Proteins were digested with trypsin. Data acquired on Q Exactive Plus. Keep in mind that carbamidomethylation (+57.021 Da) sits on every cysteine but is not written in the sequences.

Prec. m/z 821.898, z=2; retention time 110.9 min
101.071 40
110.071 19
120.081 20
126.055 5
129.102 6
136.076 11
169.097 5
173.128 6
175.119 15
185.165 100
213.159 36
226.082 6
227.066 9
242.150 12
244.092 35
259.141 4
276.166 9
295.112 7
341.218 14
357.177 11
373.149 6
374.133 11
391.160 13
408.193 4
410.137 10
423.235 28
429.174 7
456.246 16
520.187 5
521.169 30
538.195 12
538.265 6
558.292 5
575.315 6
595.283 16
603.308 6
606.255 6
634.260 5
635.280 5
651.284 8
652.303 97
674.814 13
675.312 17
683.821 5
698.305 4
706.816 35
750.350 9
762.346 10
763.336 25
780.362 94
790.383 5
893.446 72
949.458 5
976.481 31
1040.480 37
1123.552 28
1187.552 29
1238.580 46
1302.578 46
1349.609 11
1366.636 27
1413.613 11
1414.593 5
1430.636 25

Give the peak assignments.
175.12 → y1
276.17 → y2
423.24 → y3
538.27 → y4
595.28 → y5
652.30 → y6
780.36 → y7
893.45 → y8
1040.48 → y9
1187.55 → y10
1302.58 → y11
1430.64 → y12
213.16 → b2
341.22 → b3
456.25 → b4
603.31 → b5
750.35 → b6
259.14 → y2-NH3
635.28 → y6-NH3
762.35 → y7-H2O
763.34 → y7-NH3
976.48 → y9-CH4SO
1123.55 → y10-CH4SO
1238.58 → y11-CH4SO
1366.64 → y12-CH4SO
1413.61 → y12-NH3
706.82 → y12-H2O²⁺
1349.61 → b12-H2O
185.17 → a2
575.32 → a5
242.15 → int(IQ)
244.09 → int(QD)
295.11 → int(FM(ox))
357.18 → int(IQD)
391.16 → int(QDF)
408.19 → int(FM(ox)I)
410.14 → int(DFM(ox))
538.20 → int(QDFM(ox))
101.07 → imm(Q)
120.08 → imm(F)

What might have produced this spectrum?
* VIQDFM(ox)IQGGDFTR 99%

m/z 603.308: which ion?
The peak at m/z 603.308 is assigned to b5, which represents the first 5 residues (VIQDF), charge 1+.